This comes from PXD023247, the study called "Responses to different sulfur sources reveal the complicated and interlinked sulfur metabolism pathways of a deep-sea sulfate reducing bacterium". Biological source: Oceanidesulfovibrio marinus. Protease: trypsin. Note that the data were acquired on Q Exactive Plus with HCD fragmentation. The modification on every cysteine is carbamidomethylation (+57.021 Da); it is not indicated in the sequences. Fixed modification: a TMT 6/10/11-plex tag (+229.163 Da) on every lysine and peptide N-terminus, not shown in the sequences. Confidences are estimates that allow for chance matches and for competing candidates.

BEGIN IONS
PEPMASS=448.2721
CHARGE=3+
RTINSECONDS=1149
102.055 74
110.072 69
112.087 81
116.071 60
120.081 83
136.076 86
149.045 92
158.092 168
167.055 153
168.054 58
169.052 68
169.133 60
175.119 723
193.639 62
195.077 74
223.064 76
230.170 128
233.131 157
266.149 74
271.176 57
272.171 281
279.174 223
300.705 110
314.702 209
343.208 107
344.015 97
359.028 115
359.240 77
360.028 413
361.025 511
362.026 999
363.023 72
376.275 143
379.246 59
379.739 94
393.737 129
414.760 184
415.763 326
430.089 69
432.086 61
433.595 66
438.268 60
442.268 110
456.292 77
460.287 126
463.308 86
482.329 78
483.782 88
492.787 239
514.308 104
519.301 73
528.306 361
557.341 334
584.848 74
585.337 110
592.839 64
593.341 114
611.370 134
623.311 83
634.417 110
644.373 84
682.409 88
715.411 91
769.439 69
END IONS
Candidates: {"RLEASPTALR": "99%"}
Explained intensity: 41%
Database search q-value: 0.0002
Protein: HEAT repeat domain-containing protein (DQK91_12870, A0A6P1ZFV3)
Taxon: Oceanidesulfovibrio marinus
Measured neutral mass: 1341.794 Da
Residues the ladder does not order: L2-E3
Assignments:
mz,ion
102.055,imm. E
112.087,imm. R-NH3
158.092,y1-NH3
175.119,y1
193.639,b1++
230.170,intact tag
271.176,y2-NH3
279.174,y5++
314.702,b3++
359.240,y3
393.737,b5++
442.268,b6++
460.287,y4
482.329,b2-NH3
483.782,b7-H2O++
492.787,b7++
519.301,b8-H2O++
528.306,b8++
557.341,y5
584.848,b9++
611.370,b3-NH3
644.373,y6
682.409,b4-NH3
715.411,y7
769.439,b5-NH3